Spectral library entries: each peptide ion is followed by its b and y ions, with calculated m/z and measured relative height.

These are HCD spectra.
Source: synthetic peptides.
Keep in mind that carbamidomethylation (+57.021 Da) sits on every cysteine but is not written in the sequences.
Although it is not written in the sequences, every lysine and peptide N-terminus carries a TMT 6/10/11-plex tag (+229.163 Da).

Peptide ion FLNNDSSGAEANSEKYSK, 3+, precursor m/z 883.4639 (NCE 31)
{376.276, 16} y1
{377.239, 42} b1
{463.308, 26} y2
{490.323, 32} b2
{492.318, 42} y4^2
{556.839, 11} y5^2
{600.355, 26} y6^2
{604.366, 16} b3
{626.371, 26} y3
{657.377, 21} y7^2
{692.895, 47} y8^2
{718.409, 11} b4
{757.417, 11} y9^2
{792.935, 11} y10^2
{821.446, 21} y11^2
{833.435, 79} b5
{864.962, 11} y12^2
{908.478, 100} y13^2
{920.468, 11} b6
{965.992, 16} y14^2
{1007.500, 11} b7
{1012.010, 21} b15^2
{1023.013, 21} y15^2
{1064.521, 11} b8
{1080.034, 53} y16^2
{1093.542, 21} b16^2
{1135.558, 11} b9
{1136.577, 53} y17^2
{1137.058, 53} b17^2
{1199.704, 11} y6
{1264.601, 21} b10
{1335.638, 11} b11
{1384.784, 5} y8
{1449.681, 5} b12

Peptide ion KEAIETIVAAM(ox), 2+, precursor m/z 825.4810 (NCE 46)
{166.053, 42} y1
{237.090, 18} y2
{308.127, 2} y3
{515.321, 100} b5^2
{565.845, 49} b6^2
{587.428, 13} b1
{622.387, 4} b7^2
{716.471, 18} b2
{787.508, 18} b3
{900.592, 9} b4
{1029.635, 17} b5
{1130.682, 7} b6

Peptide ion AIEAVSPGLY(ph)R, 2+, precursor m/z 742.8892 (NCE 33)
{175.119, 54} y1
{301.207, 88} b1
{414.291, 63} b2
{418.149, 6} y2
{543.334, 70} b3
{588.254, 24} y4
{614.371, 65} b4
{685.307, 84} y5
{713.440, 93} b5
{772.339, 55} y6
{800.472, 100} b6
{871.407, 25} y7
{942.444, 51} y8
{954.546, 13} b8
{1067.630, 11} b9
{1071.487, 28} y9
{1184.571, 32} y10
{1310.660, 16} b10